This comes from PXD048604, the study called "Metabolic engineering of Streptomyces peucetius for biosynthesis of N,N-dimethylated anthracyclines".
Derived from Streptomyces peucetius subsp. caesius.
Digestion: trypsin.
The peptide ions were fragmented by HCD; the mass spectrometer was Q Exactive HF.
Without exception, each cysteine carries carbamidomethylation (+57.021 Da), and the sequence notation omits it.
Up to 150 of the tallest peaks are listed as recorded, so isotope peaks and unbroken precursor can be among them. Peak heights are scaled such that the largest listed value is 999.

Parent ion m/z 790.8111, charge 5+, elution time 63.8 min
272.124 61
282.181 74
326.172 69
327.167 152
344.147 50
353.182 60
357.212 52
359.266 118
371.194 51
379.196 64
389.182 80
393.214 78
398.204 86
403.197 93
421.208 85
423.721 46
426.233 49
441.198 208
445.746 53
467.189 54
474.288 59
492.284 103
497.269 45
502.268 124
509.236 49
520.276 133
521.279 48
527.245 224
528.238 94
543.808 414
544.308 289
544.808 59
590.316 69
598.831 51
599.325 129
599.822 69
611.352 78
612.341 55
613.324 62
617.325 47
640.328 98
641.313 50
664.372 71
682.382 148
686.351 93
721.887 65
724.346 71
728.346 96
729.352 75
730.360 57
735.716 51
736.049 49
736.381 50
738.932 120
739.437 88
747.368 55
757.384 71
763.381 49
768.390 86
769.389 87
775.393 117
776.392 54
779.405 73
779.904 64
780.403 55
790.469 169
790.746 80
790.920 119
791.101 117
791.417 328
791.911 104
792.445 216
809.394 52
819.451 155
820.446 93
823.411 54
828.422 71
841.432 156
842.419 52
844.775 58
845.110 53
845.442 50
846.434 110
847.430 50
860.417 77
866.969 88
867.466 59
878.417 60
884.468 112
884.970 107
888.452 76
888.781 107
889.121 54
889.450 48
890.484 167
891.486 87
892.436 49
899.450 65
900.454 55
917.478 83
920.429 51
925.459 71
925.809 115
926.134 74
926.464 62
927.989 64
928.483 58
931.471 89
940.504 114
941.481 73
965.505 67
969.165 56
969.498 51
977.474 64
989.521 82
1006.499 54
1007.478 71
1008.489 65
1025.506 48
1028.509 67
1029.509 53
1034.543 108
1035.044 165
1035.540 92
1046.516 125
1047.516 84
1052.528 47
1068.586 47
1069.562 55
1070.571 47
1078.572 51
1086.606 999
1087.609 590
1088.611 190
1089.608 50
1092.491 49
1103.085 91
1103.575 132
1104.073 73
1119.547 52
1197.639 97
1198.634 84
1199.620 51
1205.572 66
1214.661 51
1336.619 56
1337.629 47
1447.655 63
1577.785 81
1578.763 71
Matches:
#1 VSIGYPSAAAELQMLDVHGGVSPLDDLQPVAHAHDIVK: 99%
PTMs: none | Error: +3.7 ppm | Matched intensity: 60% | Backbone bonds with an ion: 24 of 37 | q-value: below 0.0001 | Taxon: Streptomyces peucetius | Neutral mass: 3949.019 Da
Peak annotations:
359.266 y3
474.288 y4
611.352 y5
682.382 y6
819.451 y7
890.484 y8
445.746 y8++
1086.606 y10
543.808 y10++
1214.661 y11
664.372 y12++
721.887 y13++
779.405 y14++
884.468 y16++
927.989 y17++
1034.543 y20++
1103.085 y21++
735.716 y21+++
844.775 y24+++
888.452 y25+++
357.212 b4
520.276 b5
617.325 b6
775.393 b8
846.434 b9
917.478 b10
1046.516 b11
1068.586 y10-H2O
1069.562 y10-NH3
1197.639 y11-NH3
598.831 y11-H2O++
282.181 b3-H2O
502.268 b5-H2O
599.325 b6-H2O
686.351 b7-H2O
757.384 b8-H2O
828.422 b9-H2O
899.450 b10-H2O
1028.509 b11-H2O
492.284 a5
272.124 int(AAE)
326.172 int(PLD)
327.167 int(PSAA)
344.147 int(LDD)
353.182 int(ELQ-H2O)
371.194 int(ELQ)
398.204 int(PSAAA)
421.208 int(SIGY)
441.198 int(PLDD)
527.245 int(PSAAAE)
613.324 int(PVAHAH)
521.279 b5 isotope
544.308 y10++ isotope
544.808 y10++ 2nd isotope
736.049 y21+++ isotope
736.381 y21+++ 2nd isotope
776.392 b8 isotope
779.904 y14++ isotope
780.403 y14++ 2nd isotope
845.110 y24+++ isotope
845.442 y24+++ 2nd isotope
847.430 b9 isotope
884.970 y16++ isotope
888.781 y25+++ isotope
889.121 y25+++ 2nd isotope
889.450 y25+++ 3rd isotope
891.486 y8 isotope
900.454 b10-H2O isotope
928.483 y17++ isotope
1029.509 b11-H2O isotope
1035.044 y20++ isotope
1035.540 y20++ 2nd isotope
1047.516 b11 isotope
1070.571 y10-NH3 isotope
1087.609 y10 isotope
1088.611 y10 2nd isotope
1089.608 y10 3rd isotope
1198.634 y11-NH3 isotope